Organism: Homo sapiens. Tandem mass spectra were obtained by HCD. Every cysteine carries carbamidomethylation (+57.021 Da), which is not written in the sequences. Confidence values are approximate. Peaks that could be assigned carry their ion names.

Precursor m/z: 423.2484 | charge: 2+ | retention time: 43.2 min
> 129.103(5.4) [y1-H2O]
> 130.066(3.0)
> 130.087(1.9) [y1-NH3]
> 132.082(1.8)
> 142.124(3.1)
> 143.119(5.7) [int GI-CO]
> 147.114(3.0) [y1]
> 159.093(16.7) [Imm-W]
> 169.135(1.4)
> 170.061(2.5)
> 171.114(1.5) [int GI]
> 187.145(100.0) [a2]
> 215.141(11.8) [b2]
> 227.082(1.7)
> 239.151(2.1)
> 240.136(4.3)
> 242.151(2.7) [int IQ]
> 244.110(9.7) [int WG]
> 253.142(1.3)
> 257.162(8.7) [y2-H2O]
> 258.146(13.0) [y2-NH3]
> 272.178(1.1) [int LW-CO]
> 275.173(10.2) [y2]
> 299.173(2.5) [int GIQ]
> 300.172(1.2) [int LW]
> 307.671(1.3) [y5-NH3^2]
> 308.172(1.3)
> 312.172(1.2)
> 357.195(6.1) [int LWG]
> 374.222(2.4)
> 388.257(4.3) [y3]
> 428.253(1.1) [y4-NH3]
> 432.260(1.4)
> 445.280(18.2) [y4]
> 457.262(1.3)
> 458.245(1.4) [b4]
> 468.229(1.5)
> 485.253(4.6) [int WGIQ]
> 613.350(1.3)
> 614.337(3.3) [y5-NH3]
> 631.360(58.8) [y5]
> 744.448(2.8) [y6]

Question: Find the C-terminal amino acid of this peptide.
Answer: K (lysine).

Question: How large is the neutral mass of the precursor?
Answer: Neutral mass = 2 × (m/z − 1.00728) = 844.482 Da.

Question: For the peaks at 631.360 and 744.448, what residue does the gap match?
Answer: The gap comes to 113.088. The residue that fits is leucine or isoleucine (L/I), residue mass 113.084.

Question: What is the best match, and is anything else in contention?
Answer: TLWGIQK [firm]

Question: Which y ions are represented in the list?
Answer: y1, y2, y3, y4, y5 and y6.

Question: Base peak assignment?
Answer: The peak at m/z 187.145 is assigned to a2, which represents the first 2 residues (TL), charge 1+, minus CO.

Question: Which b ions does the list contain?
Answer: b2 and b4.